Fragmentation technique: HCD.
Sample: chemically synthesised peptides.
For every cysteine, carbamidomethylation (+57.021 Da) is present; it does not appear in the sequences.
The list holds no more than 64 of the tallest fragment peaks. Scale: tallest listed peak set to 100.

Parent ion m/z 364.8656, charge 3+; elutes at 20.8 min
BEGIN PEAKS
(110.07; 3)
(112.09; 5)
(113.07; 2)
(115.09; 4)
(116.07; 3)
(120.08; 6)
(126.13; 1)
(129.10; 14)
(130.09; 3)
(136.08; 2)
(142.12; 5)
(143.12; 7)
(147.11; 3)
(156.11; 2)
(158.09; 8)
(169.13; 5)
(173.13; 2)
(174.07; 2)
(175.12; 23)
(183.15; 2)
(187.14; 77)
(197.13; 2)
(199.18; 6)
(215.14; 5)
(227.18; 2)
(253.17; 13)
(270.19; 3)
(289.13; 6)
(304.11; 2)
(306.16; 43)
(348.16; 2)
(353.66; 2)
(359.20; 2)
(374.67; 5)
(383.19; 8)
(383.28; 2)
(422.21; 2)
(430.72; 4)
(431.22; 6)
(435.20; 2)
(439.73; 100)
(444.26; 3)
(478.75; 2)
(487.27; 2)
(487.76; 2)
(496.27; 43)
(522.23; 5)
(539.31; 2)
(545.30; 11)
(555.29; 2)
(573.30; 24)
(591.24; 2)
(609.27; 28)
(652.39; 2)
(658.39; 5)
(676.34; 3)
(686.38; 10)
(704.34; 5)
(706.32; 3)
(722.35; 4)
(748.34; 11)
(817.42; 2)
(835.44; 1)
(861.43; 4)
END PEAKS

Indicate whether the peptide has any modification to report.
None.

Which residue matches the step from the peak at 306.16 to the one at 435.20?
Spacing 129.04 -> glutamate (E), residue mass 129.04.

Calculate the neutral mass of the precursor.
Mass (neutral) 1091.575 Da, computed as (m/z − 1.00728) × 3.

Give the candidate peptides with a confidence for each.
TLLRSSEMR, probability 99%

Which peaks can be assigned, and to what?
* 175.12 = y_1
* 306.16 = y_2
* 435.20 = y_3
* 522.23 = y_4
* 609.27 = y_5
* 383.19 = y_6^2+
* 439.73 = y_7^2+
* 496.27 = y_8^2+
* 215.14 = b_2
* 658.39 = b_6
* 158.09 = y_1-17
* 289.13 = y_2-17
* 748.34 = y_6-17
* 374.67 = y_6-17^2+
* 861.43 = y_7-17
* 430.72 = y_7-18^2+
* 431.22 = y_7-17^2+
* 487.27 = y_8-18^2+
* 487.76 = y_8-17^2+
* 197.13 = b_2-18
* 187.14 = a_2
* 199.18 = int(LL-28)
* 227.18 = int(LL)
* 270.19 = int(LR)
* 304.11 = int(SSE)
* 383.28 = int(LLR)
* 444.26 = int(LRSS)
* 112.09 = imm. R-17